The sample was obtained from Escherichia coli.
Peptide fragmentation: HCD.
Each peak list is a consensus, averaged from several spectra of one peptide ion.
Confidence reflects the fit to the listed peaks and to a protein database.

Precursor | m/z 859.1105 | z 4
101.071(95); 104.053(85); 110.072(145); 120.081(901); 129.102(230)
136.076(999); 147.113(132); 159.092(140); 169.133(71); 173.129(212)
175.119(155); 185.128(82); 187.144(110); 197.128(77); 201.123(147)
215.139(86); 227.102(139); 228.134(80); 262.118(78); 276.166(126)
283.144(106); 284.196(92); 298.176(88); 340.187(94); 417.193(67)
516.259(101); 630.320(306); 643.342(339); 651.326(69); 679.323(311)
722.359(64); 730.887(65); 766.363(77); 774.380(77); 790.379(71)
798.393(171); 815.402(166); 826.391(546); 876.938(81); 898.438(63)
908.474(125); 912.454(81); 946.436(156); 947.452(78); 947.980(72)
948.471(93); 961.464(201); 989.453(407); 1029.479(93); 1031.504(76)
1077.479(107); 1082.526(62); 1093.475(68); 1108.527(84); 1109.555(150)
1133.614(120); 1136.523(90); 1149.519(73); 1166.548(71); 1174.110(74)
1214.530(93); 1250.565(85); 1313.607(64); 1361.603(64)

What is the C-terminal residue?
Residue: arginine (R).

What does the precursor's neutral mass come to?
A neutral mass of 3432.413 Da follows from (m/z − 1.00728) × 4.

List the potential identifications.
- RMEVYFYFNM[+15.9949]DDDAC[+57.0215]VFHMMGQPQETR	fairly confident

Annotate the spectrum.
101.071: imm Q; 104.053: imm M; 110.072: imm H; 120.081: imm F; 136.076: imm Y; 175.119: y1; 262.118: int FN; 276.166: y2; 283.144: int GQP; 417.193: b3; 516.259: b4; 630.320: y5; 651.326: a5; 679.323: b5; 798.393: a6; 815.402: y7; 826.391: b6; 946.436: y8; 947.452: y8 isotope; 948.471: y8 2nd isotope; 961.464: a7; 989.453: b7; 1077.479: y9; 1108.527: a8; 1136.523: b8; 1214.530: y10; 1250.565: b9; 1361.603: y11